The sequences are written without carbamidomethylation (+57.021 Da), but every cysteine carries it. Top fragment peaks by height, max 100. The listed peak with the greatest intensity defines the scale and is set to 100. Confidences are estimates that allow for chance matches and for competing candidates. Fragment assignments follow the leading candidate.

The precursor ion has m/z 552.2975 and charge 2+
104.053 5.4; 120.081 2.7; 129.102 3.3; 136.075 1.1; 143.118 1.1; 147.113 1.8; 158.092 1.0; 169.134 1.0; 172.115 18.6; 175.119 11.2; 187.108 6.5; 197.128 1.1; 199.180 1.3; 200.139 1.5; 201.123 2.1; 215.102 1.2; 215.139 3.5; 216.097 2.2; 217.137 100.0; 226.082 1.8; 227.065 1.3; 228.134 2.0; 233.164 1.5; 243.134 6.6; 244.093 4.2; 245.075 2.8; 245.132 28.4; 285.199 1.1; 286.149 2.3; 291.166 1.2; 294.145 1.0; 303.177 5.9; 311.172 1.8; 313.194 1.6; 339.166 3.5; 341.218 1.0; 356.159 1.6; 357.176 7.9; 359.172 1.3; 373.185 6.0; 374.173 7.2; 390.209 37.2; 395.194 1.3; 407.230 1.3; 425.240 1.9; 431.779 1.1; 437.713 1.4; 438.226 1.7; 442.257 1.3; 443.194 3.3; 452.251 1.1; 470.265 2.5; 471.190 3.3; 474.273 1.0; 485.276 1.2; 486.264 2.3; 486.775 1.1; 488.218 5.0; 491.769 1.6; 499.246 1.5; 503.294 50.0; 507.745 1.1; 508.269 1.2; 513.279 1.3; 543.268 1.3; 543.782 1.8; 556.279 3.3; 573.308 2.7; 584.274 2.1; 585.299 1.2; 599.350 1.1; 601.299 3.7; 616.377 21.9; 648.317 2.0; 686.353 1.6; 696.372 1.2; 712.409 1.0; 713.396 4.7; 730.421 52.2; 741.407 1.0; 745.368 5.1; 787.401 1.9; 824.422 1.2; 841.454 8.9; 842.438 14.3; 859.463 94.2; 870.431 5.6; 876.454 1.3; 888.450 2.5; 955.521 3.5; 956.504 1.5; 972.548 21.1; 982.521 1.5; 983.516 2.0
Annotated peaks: y1 +R = 175.119; y2 +Q = 303.177; y3 +S = 390.209; y4 +L = 503.294; y5 +L = 616.377; y6 +N = 730.421; y7 +E = 859.463; y8 +L = 972.548; y8 2+ = 486.775; b2 +ML = 245.132; b3 +E = 374.173; b4 +N = 488.218; b5 +L = 601.299; y1-NH3 = 158.092; y2-NH3 = 286.149; y3-NH3 = 373.185; y4-NH3 = 486.264; y5-NH3 = 599.350; y6-H2O = 712.409; y6-NH3 = 713.396; y7-H2O = 841.454; y7-NH3 = 842.438; y8-NH3 = 955.521; b4-NH3 = 471.190; b5-NH3 = 584.274; b6-H2O = 696.372; a2 = 217.137; a5 = 573.308; parent-NH3 2+ = 543.782; internal NL-CO = 200.139; internal LS = 201.123; internal LE-CO = 215.139; internal SQ = 216.097; internal EN-H2O = 226.082; internal NL = 228.134; internal LE = 243.134; internal EN = 244.093; internal LEN-H2O = 339.166; internal NLL = 341.218; internal LEN = 357.176; immonium M = 104.053
First choice: MLENLLSQR
Estimated confidence: near certain
PTMs: none; Formula: C46H82N14O15S; Monoisotopic mass: 1102.5805 Da; Stretches of unproven order: none

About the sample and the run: Experimental condition: run type: standard. Ion dissociation was performed by HCD. The sample consists of synthetic peptides.